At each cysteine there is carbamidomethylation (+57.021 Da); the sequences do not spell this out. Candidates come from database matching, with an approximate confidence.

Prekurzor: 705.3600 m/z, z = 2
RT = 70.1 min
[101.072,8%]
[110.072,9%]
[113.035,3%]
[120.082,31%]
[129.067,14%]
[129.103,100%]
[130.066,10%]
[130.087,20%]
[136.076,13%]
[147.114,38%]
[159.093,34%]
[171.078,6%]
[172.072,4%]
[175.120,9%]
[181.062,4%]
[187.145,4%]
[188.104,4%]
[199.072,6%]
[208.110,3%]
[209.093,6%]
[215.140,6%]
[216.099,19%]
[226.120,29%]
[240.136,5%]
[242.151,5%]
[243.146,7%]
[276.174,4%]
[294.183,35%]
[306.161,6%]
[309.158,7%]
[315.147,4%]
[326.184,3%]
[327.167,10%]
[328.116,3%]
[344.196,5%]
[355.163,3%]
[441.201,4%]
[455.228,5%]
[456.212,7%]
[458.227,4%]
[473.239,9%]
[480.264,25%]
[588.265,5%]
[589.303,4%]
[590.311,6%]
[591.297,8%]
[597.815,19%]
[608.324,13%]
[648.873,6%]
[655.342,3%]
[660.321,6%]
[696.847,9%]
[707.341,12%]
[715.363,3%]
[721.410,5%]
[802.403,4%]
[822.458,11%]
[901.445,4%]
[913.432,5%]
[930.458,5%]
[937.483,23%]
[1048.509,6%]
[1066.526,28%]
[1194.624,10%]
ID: TNKEDTIQWFK [very strong]
PTMs: none
Bonds covered: 9 of 10
Protein match: Large ribosomal subunit protein uL5 (RPL11, A0A1D8PHW1)
Position in protein: 154-164
Taxon: Candida albicans
Annotated peaks:
147.114: y1 +K
294.183: y2 +F
480.264: y3 +W
608.324: y4 +Q
721.410: y5 +I
822.458: y6 +T
937.483: y7 +D
1066.526: y8 +E
1194.624: y9 +K
597.815: y9++
216.099: b2 +TN
344.196: b3 +K
473.239: b4 +E
588.265: b5 +D
802.403: b7 +TI
930.458: b8 +Q
129.103: y1-H2O
130.087: y1-NH3
276.174: y2-H2O
590.311: y4-H2O
591.297: y4-NH3
1048.509: y8-H2O
589.303: y9-NH3++
199.072: b2-NH3
326.184: b3-H2O
327.167: b3-NH3
455.228: b4-H2O
456.212: b4-NH3
913.432: b8-NH3
188.104: a2
696.847: parent-NH3++
187.145: int. TI-CO
215.140: int. TI
242.151: int. IQ
243.146: int. NK
315.147: int. QW
458.227: int. DTIQ
101.072: imm. Q
120.082: imm. F
159.093: imm. W

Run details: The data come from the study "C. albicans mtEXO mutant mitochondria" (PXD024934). Sample species: Candida albicans. Conditions of this sample: material: isolated mitochondria; extract: FASP trypsin digest. Protein digestion was performed with trypsin. How were the spectra acquired? On LTQ Orbitrap Elite, using HCD.